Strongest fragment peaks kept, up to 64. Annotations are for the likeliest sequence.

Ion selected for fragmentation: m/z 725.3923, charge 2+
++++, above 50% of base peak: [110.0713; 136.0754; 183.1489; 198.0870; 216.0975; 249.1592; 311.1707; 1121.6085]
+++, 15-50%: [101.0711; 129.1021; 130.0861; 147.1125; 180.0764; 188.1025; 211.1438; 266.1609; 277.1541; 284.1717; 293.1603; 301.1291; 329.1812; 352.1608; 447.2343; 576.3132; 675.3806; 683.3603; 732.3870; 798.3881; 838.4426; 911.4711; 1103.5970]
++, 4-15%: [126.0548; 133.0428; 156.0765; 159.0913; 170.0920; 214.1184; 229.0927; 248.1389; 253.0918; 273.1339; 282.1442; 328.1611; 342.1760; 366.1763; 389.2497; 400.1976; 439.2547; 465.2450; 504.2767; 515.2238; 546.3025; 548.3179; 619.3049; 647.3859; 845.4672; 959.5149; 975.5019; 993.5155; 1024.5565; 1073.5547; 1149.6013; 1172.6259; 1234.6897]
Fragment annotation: [(101.0711, "a1"), (110.0713, "immonium H"), (129.1021, "y1-H2O"), (130.0861, "y1-NH3"), (136.0754, "immonium Y"), (147.1125, "y1"), (183.1489, "int. LP-CO"), (188.1025, "a2"), (198.0870, "b2-H2O"), (211.1438, "int. LP"), (216.0975, "b2"), (253.0918, "int. DH"), (266.1609, "y2-H2O"), (273.1339, "int. YH-CO"), (284.1717, "y2"), (301.1291, "int. YH"), (311.1707, "b3-H2O"), (329.1812, "b3"), (352.1608, "int. DHV"), (366.1763, "int. IDH"), (400.1976, "int. HVY"), (439.2547, "int. PIID"), (447.2343, "y3"), (465.2450, "int. IDHV"), (515.2238, "int. DHVY"), (546.3025, "y4"), (576.3132, "int. PIIDH"), (675.3806, "int. PIIDHV"), (683.3603, "y5"), (798.3881, "y6"), (911.4711, "y7"), (1024.5565, "y8"), (1103.5970, "y9-H2O"), (1121.6085, "y9"), (1149.6013, "b10-NH3"), (1234.6897, "y10")]
Sequence: QSLPIIDHVYHK [99%]
Mods: none
Chemical formula: C67H104N18O18
Monoisotopic mass: 1448.7776 Da
Precursor error: -5.2 ppm
Explained intensity: 71%
From protein: High molecular weight rhoptry protein 2 (RhopH2, C0H571)
Residues: 771-782
Taxon: Plasmodium falciparum
Observed mass: 1448.770 Da

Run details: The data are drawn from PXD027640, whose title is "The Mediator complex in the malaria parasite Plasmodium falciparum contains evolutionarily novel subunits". The specimen is from Plasmodium falciparum 3D7. Recorded for this sample: strain: 3D7; genotype: PfMed31 HA-tagged; treatment: bait: PfMed31-HA. Enzyme used for proteolysis: trypsin. Run on Q Exactive.